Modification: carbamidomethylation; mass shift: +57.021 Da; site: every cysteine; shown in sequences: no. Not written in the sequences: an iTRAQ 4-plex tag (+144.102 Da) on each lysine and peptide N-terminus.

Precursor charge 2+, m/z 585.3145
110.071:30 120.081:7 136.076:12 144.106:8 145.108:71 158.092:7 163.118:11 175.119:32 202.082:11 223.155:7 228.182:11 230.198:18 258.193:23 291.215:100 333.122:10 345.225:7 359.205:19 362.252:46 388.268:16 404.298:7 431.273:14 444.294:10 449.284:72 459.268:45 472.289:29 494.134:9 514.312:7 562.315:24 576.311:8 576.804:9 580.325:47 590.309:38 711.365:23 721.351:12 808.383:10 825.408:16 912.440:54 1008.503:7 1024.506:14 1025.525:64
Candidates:
1) LSNMMSAK | 0.99
Elemental formula: C43[13C]6H88N12[15N]2O14S2
Precursor mass error: -3.7 ppm
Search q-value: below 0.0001
Source protein: Sphingosine-1-phosphate lyase 1 (Sgpl1, Q8R0X7)
Residues whose order the peaks leave open: none
Peak labels:
145.11 → cleaved tag
202.08 → int SN
230.20 → a1
258.19 → b1
291.22 → y1
333.12 → int SNM
345.23 → b2
362.25 → y2
431.27 → a3
449.28 → y3
459.27 → b3
562.32 → y4-H2O
576.31 → prec-H2O++
576.80 → prec-NH3++
580.33 → y4
590.31 → b4
711.37 → y5
721.35 → b5
808.38 → b6
825.41 → y6
912.44 → y7

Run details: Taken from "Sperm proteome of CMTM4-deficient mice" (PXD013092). Material from Mus musculus was analysed. The sample: material: sperm; itraq mix: Cmtm4 knockout and wild type. The protease used was trypsin. Mass spectrometer: Q Exactive.